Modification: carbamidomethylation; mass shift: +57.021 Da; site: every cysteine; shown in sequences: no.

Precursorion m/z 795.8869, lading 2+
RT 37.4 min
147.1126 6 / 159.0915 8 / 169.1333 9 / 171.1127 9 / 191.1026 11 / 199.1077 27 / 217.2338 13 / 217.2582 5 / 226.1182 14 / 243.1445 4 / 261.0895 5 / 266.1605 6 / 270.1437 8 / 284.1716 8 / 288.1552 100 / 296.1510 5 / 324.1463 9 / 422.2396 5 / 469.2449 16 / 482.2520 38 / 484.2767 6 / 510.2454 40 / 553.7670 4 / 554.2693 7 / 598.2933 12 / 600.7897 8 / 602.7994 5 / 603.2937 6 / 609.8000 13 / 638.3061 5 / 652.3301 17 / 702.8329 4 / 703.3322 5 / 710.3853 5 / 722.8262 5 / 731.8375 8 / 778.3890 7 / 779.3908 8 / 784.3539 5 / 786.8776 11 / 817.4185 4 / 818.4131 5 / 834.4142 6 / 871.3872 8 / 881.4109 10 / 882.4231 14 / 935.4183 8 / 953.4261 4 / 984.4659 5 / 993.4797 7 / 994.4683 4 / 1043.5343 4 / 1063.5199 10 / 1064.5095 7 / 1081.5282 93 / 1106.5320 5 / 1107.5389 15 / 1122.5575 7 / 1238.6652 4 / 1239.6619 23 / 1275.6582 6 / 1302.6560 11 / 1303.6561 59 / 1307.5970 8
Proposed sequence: VSWHPLSADEGQHK (99%)
Elemental formula: C70H103N21O22 | Theoretical neutral mass: 1589.7587 Da | Precursor mass error: +0.4 ppm | Explained intensity: 40% | Bond coverage: 10 of 13 | Neutral mass: 1589.759 Da
Fragment ions: y1 = 147.1126; y2 = 284.1716; y4 = 469.2449; y5 = 598.2933; y7 = 784.3539; y8 = 871.3872; y9 = 984.4659; y10 = 1081.5282; y11++ = 609.8000; y12++ = 702.8329; b4 = 510.2454; b9 = 993.4797; b12 = 1307.5970; b13++ = 722.8262; y2-H2O = 266.1605; y10-H2O = 1063.5199; y10-NH3 = 1064.5095; y11-H2O++ = 600.7897; a4 = 482.2520; precursor-H2O++ = 786.8776; W immonium = 159.0915; y12++ isotope = 703.3322
Another precursor seems to contribute: GGKPEPPAM[Oxidation]PQPVPTA, charge 2, m/z 795.40; its peaks: y2 = 191.1026; b3 = 243.1445; y3 = 288.1552; y5 = 484.2767; b9 = 881.4109; b11 = 1106.5320; b13 = 1302.6560

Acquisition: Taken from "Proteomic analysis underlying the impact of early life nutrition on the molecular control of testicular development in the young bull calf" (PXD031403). Source species: Bos taurus. Peptides were generated by digestion with trypsin. Fragmentation: HCD; instrument: Q Exactive.